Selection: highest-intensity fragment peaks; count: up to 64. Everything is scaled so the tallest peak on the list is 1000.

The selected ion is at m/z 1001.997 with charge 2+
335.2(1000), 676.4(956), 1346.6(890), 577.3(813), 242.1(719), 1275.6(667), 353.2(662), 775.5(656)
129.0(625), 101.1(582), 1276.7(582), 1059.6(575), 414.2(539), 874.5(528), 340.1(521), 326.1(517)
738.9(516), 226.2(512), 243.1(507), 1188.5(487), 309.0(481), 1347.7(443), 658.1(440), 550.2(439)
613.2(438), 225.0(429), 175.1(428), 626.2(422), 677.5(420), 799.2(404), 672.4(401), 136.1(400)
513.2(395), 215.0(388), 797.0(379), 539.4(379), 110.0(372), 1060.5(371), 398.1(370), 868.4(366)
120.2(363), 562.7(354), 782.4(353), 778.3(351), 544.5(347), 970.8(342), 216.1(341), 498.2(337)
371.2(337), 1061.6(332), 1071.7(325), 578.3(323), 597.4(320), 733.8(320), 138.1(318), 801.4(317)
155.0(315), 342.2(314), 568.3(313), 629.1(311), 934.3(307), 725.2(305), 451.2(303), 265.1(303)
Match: ELQNTAASEGQVVVLEC[+57.0215]R
Certainty: 99%
Runners-up: none
Formula: C82H139N25O31S
Calculated monoisotopic mass: 2001.9790 Da
Matched intensity: 36%
Bond coverage: 11 of 17
Protein match: Palladin (Palld, Q9ET54)
Position in protein: 453-470
Species: Mus musculus
Neutral mass: 2001.979 Da
Order taken from the database: E1-Q3, N4-A6, G10-Q11, L15-E16
Fragment matches: y1 (175.1); y2 (335.2); b3-18 (353.2); b3 (371.2); b5-18 (568.3); y4 (577.3); y4 iso1 (578.3); y5 (676.4); y5 iso1 (677.5); y6 (775.5); y7 (874.5); y9 (1059.6); y9 iso1 (1060.5); y10 (1188.5); y11 (1275.6); y11 iso1 (1276.7); y12 (1346.6); y12 iso1 (1347.7)

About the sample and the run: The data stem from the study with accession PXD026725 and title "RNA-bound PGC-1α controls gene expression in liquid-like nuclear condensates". Derived from Mus musculus. Digestion protease: trypsin. Expect fragment mass errors of up to 0.5 m/z.